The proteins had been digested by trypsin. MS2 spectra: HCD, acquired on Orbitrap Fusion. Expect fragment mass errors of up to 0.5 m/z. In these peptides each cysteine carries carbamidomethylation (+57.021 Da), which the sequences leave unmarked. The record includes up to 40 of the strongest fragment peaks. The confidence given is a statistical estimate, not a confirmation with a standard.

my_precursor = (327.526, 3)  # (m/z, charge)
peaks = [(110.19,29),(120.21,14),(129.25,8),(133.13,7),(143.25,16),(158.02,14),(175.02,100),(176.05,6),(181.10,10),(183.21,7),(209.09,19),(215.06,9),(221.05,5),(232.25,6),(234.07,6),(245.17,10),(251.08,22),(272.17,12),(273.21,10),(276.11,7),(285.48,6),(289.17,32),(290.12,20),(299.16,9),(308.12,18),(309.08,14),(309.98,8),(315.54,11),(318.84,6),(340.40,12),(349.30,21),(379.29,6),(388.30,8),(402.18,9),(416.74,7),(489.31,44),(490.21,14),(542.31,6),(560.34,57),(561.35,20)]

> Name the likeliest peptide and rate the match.
1) LGLHASIGGR	firm

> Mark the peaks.
  110.19 imm H
  175.02 y1
  232.25 y2
  245.17 y5++
  289.17 y3
  349.30 y7++
  402.18 y4
  489.31 y5
  490.21 y5 iso1
  542.31 y6-H2O
  560.34 y6

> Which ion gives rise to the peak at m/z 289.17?
m/z 289.17, ion y3, the last 3 residues (GGR), charge 1+.

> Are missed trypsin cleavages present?
No missed sites.

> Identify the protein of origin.
Glutamate--cysteine ligase (KEC54_04505, A0AAX3WH24), residues 375 to 384 (shared; other genes: 2).

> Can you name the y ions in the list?
y1, y2, y3, y4, y5, y6 and y7.